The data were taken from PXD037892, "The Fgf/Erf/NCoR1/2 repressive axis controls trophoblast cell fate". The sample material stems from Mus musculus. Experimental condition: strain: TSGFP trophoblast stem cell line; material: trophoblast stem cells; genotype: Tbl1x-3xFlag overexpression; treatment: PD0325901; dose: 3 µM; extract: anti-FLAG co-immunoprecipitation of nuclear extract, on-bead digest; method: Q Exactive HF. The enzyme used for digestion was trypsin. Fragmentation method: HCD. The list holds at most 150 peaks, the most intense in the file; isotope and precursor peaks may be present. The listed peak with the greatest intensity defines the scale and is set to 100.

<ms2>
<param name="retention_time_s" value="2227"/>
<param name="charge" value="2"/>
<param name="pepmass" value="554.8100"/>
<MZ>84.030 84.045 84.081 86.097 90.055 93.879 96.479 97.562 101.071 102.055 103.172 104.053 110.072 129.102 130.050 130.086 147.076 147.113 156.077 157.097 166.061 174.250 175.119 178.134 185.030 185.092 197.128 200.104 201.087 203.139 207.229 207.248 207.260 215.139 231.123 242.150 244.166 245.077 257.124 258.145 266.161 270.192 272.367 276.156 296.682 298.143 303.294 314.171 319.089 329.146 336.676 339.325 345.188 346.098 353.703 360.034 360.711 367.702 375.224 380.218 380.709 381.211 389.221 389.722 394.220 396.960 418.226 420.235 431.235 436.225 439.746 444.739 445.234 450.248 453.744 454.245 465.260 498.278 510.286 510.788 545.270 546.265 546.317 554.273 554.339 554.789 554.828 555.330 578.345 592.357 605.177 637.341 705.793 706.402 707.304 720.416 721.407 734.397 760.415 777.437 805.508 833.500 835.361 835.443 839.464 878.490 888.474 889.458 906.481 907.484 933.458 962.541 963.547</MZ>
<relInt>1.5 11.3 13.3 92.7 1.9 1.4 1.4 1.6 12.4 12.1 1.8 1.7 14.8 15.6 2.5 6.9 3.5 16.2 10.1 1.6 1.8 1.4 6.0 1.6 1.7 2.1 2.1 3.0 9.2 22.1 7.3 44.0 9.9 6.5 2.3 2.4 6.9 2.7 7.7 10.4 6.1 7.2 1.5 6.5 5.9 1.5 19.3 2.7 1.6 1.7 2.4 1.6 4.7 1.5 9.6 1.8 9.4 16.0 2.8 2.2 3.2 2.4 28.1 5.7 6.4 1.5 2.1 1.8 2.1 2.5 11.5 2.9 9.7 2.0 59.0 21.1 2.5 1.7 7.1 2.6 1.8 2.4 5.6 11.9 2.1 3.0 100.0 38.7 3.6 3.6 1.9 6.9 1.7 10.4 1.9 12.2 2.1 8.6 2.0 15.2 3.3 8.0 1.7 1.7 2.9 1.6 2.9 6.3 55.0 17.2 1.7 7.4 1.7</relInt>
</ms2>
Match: KHQALQAEIA
Estimated confidence: firm
Elemental formula: C48H81N15O15
Precursor error: +1.6 ppm
Intensity explained: 49%
Bond coverage: 8 of 9
Protein: Spectrin alpha chain, non-erythrocytic 1 (Sptan1, P16546)
Location: 825-834
Organism: Mus musculus
Specificity: one end was not made by the enzyme
Stretches of unproven order: K1-H2
Assigned peaks:
86.097: immonium L/I
453.744: b8++
906.481: b8
389.221: b7++
203.139: y2
454.245: b8++ M+1
907.484: b8 M+1
777.437: b7
110.072: immonium H
84.081: immonium K-NH3
101.071: immonium Q
102.055: immonium E
84.045: immonium E-H2O
706.402: b6
445.234: b8-NH3++
353.703: b6++
201.087: internal AE
510.286: b9++
394.220: b3
889.458: b8-NH3
266.161: b2
389.722: b7++ M+1
345.188: b6-NH3++
578.345: b5
380.709: b7-NH3++
200.104: internal QA
444.739: b8-H2O++
888.474: b8-H2O
314.171: y3-H2O
510.788: b9++ M+1
465.260: b4
381.211: b7-NH3++ M+1
242.150: internal LQ
380.218: b7-H2O++
450.248: internal HQAL
760.415: b7-NH3
90.055: y1
329.146: internal QAE
878.490: a8